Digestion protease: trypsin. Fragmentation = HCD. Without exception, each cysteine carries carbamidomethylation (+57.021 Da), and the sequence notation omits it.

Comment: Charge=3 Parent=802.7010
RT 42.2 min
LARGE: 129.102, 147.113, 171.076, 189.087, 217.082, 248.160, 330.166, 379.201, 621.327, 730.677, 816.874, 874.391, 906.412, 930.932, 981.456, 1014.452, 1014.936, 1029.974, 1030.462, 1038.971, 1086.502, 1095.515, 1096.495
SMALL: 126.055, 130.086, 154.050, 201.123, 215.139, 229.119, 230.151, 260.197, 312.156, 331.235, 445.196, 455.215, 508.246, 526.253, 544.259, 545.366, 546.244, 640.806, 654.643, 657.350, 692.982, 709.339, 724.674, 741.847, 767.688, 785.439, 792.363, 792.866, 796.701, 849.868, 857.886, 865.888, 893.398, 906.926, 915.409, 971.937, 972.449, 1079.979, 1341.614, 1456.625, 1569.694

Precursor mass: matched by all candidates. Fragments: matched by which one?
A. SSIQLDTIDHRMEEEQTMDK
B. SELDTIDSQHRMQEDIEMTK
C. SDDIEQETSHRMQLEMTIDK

B fits best. The b and y ion matches total 1 for A, 20 for B and 1 for C.

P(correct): 99%
Assigned peaks:
y1-H2O: 129.102
y1-NH3: 130.086
y1: 147.113
a2: 189.087
int. LD-CO: 201.123
int. TI: 215.139
b2: 217.082
int. LD: 229.119
y2-H2O: 230.151
y2: 248.160
b3-H2O: 312.156
b3: 330.166
y3: 379.201
b4: 445.196
y4: 508.246
b5: 546.244
y5: 621.327
y10++: 640.806
y17+++: 692.982
y11++: 709.339
y18+++: 730.677
p-H2O+++: 796.701
y13++: 816.874
y14-NH3++: 865.888
y14++: 874.391
b15++: 893.398
y15++: 930.932
y16-H2O++: 972.449
y16++: 981.456
b17++: 1014.452
y17-H2O++: 1029.974
y17-NH3++: 1030.462
y17++: 1038.971
b18++: 1079.979
y18-H2O++: 1086.502
y18++: 1095.515